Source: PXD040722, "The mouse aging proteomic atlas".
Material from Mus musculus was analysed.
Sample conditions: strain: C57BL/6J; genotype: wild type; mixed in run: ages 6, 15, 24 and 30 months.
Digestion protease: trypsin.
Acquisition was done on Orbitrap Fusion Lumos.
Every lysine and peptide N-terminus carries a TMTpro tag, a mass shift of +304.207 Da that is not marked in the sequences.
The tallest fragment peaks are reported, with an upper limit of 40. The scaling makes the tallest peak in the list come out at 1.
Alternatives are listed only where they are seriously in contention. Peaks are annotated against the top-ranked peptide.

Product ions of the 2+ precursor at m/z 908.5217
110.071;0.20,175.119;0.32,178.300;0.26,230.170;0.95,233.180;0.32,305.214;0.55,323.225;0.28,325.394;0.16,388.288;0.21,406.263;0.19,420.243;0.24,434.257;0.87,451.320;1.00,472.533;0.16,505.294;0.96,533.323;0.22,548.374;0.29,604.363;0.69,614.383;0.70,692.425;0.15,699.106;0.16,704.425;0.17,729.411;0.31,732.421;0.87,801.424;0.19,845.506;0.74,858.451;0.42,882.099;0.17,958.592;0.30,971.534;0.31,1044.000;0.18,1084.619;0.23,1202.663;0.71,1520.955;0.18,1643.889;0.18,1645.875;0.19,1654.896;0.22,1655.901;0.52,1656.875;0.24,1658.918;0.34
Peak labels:
  451.320 y1 +K
  614.383 y2 +Y
  729.411 y3 +D
  858.451 y4 +E
  971.534 y5 +L
  1084.619 y6 +L
  434.257 b1 +E
  505.294 b2 +A
  604.363 b3 +V
  732.421 b4 +Q
  845.506 b5 +L
  958.592 b6 +L
  1202.663 b8 +ED
  406.263 a1
  704.425 a4
  305.214 cleaved tag
Suggested sequence: EAVQLLEDYK (almost certain, 99%)
Mods: only the fixed ones
Chemical formula: C70[13C]14H136N14[15N]4O25
Explained intensity: 59%
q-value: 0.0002
Taxon: Mus musculus
Precursor neutral mass: 1815.029 Da